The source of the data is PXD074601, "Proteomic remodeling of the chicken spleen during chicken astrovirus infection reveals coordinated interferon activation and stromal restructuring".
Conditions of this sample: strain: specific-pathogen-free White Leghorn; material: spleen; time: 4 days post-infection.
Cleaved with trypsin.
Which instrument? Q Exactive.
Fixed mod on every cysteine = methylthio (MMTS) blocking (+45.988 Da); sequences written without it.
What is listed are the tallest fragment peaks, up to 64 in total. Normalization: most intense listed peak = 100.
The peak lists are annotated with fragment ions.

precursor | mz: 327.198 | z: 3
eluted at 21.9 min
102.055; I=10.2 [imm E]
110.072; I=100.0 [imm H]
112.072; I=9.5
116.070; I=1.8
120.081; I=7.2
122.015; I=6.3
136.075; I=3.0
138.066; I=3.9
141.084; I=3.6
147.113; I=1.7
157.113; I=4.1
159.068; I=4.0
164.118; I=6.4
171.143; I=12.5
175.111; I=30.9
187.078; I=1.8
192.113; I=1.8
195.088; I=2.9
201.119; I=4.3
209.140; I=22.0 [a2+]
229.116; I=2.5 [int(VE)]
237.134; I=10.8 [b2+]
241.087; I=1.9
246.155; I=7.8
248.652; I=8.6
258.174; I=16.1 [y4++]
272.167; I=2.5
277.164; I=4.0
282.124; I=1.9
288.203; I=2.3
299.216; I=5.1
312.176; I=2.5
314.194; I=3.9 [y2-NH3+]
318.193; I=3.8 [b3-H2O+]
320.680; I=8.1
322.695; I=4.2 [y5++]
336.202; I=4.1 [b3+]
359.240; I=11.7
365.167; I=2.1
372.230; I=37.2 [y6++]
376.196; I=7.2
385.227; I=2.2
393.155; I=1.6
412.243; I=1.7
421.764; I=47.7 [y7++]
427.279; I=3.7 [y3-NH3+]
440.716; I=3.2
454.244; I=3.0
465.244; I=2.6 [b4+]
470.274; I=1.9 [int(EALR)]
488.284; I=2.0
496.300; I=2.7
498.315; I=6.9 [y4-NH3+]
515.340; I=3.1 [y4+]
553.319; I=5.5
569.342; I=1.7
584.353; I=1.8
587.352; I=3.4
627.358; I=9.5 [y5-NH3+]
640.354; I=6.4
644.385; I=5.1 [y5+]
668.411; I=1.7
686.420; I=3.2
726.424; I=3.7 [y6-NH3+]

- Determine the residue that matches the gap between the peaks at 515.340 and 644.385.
  Observed 129.045, residue mass 129.043, matched to glutamate (E).

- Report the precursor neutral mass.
  The m/z less the proton mass (1.00728), all multiplied by 3, is 978.572 Da.

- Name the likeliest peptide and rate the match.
  HVVEALRR, almost certain, 98%

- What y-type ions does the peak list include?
  y4, y5, y6 and y7.

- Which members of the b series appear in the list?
  b2, b3 and b4.